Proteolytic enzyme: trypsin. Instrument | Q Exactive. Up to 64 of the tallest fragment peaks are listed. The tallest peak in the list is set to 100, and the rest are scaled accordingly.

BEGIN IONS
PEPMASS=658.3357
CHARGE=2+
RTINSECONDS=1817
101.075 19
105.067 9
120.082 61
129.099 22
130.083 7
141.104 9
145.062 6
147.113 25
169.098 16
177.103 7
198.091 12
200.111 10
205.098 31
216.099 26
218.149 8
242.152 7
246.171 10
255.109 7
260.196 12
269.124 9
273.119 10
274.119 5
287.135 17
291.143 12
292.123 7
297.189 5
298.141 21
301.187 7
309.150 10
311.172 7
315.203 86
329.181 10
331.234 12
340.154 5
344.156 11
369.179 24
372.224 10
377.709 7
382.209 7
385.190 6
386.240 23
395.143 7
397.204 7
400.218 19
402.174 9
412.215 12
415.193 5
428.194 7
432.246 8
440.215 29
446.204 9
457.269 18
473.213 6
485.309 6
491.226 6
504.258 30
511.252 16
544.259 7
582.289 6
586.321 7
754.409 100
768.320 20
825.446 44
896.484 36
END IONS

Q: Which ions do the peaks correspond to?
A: 147.113 y1 +K, 218.149 y2 +A, 315.203 y3 +P, 386.240 y4 +A, 586.321 y6 +EA, 329.181 y7++ +A, 754.409 y8 +P, 377.709 y8++, 825.446 y9 +A, 896.484 y10 +A, 205.098 b2 +FG, 491.226 b5 +SQA, 504.258 y11-NH3++, 274.119 b3-H2O, 402.174 b4-H2O, 473.213 b5-H2O, 177.103 a2, 145.062 internal GS, 169.098 internal AP, 216.099 internal SQ, 255.109 internal GSQ-H2O, 269.124 internal SQA-H2O, 273.119 internal GSQ, 287.135 internal SQA, 298.141 internal PAE, 311.172 internal AAPA, 344.156 internal GSQA, 369.179 internal APAE, 440.215 internal PAEAA, 120.082 imm(F)

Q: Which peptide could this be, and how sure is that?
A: FGSQAAPAEAAPAK
Reliability: 0.99
Also possible: none found

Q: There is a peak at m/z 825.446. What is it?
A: The identity of the m/z 825.446 peak is y9: the last 9 residues (APAEAAPAK), charge 1+.

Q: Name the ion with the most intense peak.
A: The ion y8 accounts for m/z 754.409: the last 8 residues (PAEAAPAK), charge 1+.

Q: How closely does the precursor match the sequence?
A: Expected m/z 658.3357; deviation 0.0 ppm.

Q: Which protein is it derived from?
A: Translation elongation factor EF1B beta/delta subunit guanine nucleotide exchange domain-containing protein (KY290_008702, A0ABQ7W954), residues 79 to 92; number of other genes with the same peptide: 2.